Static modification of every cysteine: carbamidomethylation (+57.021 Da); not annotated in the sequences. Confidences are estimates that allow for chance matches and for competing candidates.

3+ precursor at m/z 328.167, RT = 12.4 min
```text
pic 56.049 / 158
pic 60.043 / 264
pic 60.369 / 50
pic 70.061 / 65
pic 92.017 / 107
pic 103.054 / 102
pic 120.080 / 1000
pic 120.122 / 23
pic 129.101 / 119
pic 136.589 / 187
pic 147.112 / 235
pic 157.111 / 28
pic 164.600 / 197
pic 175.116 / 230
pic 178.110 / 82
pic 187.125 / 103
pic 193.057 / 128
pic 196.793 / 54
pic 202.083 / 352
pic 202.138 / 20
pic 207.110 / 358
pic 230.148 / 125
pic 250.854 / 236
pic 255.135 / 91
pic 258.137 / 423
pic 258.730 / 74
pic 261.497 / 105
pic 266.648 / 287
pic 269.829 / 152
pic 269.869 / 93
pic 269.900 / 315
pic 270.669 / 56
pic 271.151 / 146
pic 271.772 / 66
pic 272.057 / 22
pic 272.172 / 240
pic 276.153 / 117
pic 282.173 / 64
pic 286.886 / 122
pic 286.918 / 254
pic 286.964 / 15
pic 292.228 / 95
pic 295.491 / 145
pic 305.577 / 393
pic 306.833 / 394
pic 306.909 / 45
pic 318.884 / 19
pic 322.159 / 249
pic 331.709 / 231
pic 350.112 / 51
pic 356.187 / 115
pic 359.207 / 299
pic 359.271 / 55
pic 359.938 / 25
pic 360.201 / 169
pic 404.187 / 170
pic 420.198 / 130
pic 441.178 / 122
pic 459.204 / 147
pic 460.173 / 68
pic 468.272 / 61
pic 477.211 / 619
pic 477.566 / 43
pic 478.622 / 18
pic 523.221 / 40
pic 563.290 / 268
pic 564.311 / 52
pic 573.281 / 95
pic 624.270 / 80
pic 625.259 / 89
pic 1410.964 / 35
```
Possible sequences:
  KGSM[Oxidation]GFSPR (90%)
Modifications: oxidation on M4
Source protein: Large ribosomal subunit protein uL3 (rplC, I3R7Q9)
Location: 9-17
Order not fixed by the main ion series: K1-M4
Peak annotations: {"60.04": "imm S", "120.08": "imm F", "136.59": "y2^2+", "175.12": "y1", "202.08": "b4-NH3^2+", "272.17": "y2", "322.16": "parent-H2O^3+", "359.21": "y3", "420.20": "b4", "459.20": "b5-H2O", "477.21": "b5", "563.29": "y5", "624.27": "b6"}

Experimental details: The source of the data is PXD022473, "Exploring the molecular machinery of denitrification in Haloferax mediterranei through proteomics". The biological material was derived from Haloferax mediterranei ATCC 33500. Experimental condition: strain: R-4 (ATCC 33500); material: membrane fraction (detergent micelles); genotype: wild type; treatment: anaerobic with 50 mM nitrate (denitrifying); time: 6 days anaerobic incubation; medium: 20% salt water with 0.5% yeast extract; extract: Triton X-100 solubilised membrane proteins; method: reversed-phase peptide LC, positive ESI QTOF, Auto MS/MS. The protein sample was treated with trypsin for digestion. The fragmentation method was CID.